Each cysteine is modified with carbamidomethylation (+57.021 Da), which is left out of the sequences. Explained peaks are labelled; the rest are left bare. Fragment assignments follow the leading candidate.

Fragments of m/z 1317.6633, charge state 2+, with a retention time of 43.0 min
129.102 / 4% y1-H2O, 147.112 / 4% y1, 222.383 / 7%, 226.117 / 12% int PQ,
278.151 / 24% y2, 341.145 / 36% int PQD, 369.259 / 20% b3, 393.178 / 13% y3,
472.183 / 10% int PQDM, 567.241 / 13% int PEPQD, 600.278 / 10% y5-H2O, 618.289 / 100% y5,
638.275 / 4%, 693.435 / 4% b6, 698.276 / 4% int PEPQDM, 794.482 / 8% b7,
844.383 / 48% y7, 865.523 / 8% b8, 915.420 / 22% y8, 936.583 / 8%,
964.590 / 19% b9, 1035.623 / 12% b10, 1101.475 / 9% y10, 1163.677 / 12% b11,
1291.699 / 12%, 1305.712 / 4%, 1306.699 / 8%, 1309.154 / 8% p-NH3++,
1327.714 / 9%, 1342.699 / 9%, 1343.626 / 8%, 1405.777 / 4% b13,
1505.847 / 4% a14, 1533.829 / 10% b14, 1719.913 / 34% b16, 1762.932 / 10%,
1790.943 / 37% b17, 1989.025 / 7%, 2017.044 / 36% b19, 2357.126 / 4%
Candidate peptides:
1. VLRPQVTAVAQQNQGEAPEPQDMK - confident
Modifications: none | Elemental formula: C111H184N34O38S | Calculated mass: 2633.3231 Da | Precursor error: -4.2 ppm | Share of listed intensity explained: 85% | Cleavages seen: 15 of 23 | Source protein: Cytoplasmic dynein 1 heavy chain 1 (Dync1h1, Q9JHU4) | Location: 481-504 | Species: Mus musculus | Neutral mass: 2633.312 Da | Residues the ladder does not order: V1-R3, P4-V6, Q12-N13, G15-E16, P18-E19, P20-Q21

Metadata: The sample derives from Mus musculus. Experimental condition: material: male germ cells; fraction: fraction 2. The digestion used trypsin. Fragment spectra were generated by HCD and measured on Q Exactive HF.